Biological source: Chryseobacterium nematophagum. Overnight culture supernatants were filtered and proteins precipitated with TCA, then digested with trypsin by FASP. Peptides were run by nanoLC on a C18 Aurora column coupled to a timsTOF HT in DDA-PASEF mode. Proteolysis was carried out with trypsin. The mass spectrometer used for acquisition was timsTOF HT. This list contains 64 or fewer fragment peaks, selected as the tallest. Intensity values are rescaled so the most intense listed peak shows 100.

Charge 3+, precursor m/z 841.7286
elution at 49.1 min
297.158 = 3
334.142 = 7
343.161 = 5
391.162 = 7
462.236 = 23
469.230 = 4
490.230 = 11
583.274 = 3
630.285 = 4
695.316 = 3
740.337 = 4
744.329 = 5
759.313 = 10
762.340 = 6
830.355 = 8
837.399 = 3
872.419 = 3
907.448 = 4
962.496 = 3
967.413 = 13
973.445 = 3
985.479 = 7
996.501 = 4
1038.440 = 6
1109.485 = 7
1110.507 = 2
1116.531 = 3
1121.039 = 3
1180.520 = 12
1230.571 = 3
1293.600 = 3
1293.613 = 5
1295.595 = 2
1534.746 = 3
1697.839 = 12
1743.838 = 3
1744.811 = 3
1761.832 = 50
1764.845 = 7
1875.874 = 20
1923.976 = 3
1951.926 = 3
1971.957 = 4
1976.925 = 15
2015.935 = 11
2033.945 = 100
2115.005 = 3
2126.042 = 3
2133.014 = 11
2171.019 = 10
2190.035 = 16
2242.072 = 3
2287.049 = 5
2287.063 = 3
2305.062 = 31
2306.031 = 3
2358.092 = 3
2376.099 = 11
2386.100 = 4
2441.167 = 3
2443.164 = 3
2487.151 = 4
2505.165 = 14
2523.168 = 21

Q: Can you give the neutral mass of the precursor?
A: By the relation M = (m/z − 1.00728) × 3, M is 2522.164 Da.

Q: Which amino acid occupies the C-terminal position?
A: Lysine, symbol K.

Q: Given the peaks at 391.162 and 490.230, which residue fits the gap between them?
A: A gap of 99.068 fits valine (V), residue mass 99.068.

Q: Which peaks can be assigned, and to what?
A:
759.313 y(6)
830.355 y(7)
967.413 y(8)
1109.485 y(10)
1180.520 y(11)
1293.613 y(12)
1761.832 y(16)
1875.874 y(17)
1976.925 y(18)
2033.945 y(19)
2133.014 y(20)
2190.035 y(21)
2305.062 y(22)
2376.099 y(23)
334.142 b(3)
391.162 b(4)
490.230 b(5)
762.340 b(8)
1230.571 b(12)
1764.845 b(18)
695.316 y(6)-CH4SO
1116.531 y(11)-CH4SO
1697.839 y(16)-CH4SO
1744.811 y(16)-NH3
872.419 y(16)-H2O^2
2015.935 y(19)-H2O
2115.005 y(20)-H2O
2126.042 y(21)-CH4SO
2287.049 y(22)-H2O
2358.092 y(23)-H2O
630.285 b(7)-H2O
744.329 b(8)-H2O
462.236 a(5)
2523.168 p
343.161 int(ADGV)
469.230 int(PEEL)

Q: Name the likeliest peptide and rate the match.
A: FADGVGTNPEELLAAAHAGC(+57.02)FTM(+15.99)K
ID confidence: 99%
Alternatives: none close

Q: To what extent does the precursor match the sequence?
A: m/z (calc) = 841.7263; error = +2.8 ppm.

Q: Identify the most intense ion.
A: The peak at m/z 2033.945 belongs to y(19), i.e. the last 19 residues (GTNPEELLAAAHAGCFTMK), charge 1+.

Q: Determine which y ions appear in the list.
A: y6, y7, y8, y10, y11, y12, y16, y17, y18, y19, y20, y21, y22 and y23.